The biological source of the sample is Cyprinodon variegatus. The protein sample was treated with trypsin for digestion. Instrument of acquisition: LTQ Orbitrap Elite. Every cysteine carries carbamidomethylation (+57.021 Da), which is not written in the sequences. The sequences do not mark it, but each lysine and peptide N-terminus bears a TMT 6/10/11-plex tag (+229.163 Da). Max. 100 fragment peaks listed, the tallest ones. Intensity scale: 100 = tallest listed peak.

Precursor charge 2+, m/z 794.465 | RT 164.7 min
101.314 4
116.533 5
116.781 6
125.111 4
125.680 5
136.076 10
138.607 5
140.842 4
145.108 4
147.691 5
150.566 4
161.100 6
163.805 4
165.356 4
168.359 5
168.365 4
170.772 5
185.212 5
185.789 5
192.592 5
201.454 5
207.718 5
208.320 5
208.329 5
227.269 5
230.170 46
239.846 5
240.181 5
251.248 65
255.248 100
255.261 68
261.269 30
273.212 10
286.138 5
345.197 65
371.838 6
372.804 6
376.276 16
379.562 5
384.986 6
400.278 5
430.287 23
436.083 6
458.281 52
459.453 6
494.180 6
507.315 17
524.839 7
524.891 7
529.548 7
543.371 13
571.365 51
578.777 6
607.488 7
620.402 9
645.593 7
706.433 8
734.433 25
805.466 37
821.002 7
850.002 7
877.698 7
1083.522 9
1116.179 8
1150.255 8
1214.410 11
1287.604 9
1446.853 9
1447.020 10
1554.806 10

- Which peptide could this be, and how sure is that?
  1. DILYAYLMK	confident, 99%

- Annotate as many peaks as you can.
  136.076 -> Imm-Y, 230.170 -> cleaved tag, 345.197 -> b1, 376.276 -> y1, 430.287 -> a2, 458.281 -> b2, 507.315 -> y2, 543.371 -> a3, 571.365 -> b3, 620.402 -> y3, 706.433 -> a4, 734.433 -> b4, 805.466 -> b5

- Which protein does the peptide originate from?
  PROP1-like PPR domain-containing protein (A0A3Q2E421), residues 1340 to 1348.

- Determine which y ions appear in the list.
  y1, y2 and y3.

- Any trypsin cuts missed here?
  None were missed.